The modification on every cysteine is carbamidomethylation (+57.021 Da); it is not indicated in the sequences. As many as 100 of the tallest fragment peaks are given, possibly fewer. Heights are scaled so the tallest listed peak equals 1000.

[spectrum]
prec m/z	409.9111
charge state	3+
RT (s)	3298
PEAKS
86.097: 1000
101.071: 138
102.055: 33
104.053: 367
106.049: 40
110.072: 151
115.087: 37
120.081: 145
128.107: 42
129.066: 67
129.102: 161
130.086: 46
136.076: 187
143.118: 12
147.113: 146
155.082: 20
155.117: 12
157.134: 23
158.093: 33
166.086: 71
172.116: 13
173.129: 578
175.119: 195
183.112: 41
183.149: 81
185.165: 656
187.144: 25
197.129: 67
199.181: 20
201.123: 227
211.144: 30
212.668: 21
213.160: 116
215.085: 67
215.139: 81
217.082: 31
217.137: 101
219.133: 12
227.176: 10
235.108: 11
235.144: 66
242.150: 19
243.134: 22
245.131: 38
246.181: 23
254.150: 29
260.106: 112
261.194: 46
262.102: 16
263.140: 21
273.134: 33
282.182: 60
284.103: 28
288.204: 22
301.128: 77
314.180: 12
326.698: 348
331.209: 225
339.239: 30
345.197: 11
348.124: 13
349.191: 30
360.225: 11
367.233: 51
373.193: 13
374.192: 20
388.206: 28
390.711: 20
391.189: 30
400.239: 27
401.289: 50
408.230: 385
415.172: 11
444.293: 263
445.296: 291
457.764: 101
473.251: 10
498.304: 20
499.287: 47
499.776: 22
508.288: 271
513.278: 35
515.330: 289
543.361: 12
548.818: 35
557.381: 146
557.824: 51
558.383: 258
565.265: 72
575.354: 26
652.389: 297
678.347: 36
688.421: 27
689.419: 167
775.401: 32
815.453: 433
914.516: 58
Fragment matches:
m/z 86.10: immonium L/I
m/z 110.07: immonium H
m/z 136.08: immonium Y
m/z 158.09: y1-NH3
m/z 173.13: VT-CO internal
m/z 175.12: y1
m/z 183.11: VT-H2O internal
m/z 185.17: a2
m/z 199.18: LI-CO internal
m/z 201.12: VT internal
m/z 213.16: b2
m/z 227.18: LI internal
m/z 235.14: VY-CO internal
m/z 263.14: VY internal
m/z 273.13: YH-CO internal
m/z 288.20: y2
m/z 301.13: YH internal
m/z 326.70: y5(2+)
m/z 401.29: y3
m/z 408.23: y6(2+)
m/z 415.17: YHN internal
m/z 457.76: y7(2+)
m/z 498.30: y4-NH3
m/z 499.29: y8-H2O(2+)
m/z 499.78: y8-NH3(2+)
m/z 508.29: y8(2+)
m/z 515.33: y4
m/z 548.82: y9-H2O(2+)
m/z 557.82: y9(2+)
m/z 652.39: y5
m/z 815.45: y6
m/z 914.52: y7
Possible sequences:
* LVTVYHNLIR 99%
PTMs: none; Calculated mass: 1226.7135 Da; Precursor mass error: -1.7 ppm; Intensity explained: 58%; Precursor neutral mass: 1226.711 Da
Probably co-isolated: GAMLLGVR/2 at m/z 408.74, with b2 129.07, b3 260.11, y3 331.21, b4 373.19, y4 444.29, y5 557.38, y6 688.42

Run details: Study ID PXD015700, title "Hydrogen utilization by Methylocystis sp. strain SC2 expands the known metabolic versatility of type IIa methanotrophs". Derived from Methylocystis hydrogenophila. Conditions of this sample: strain: SC2; material: cells. Proteins were subjected to digestion with trypsin. Measured on Q Exactive.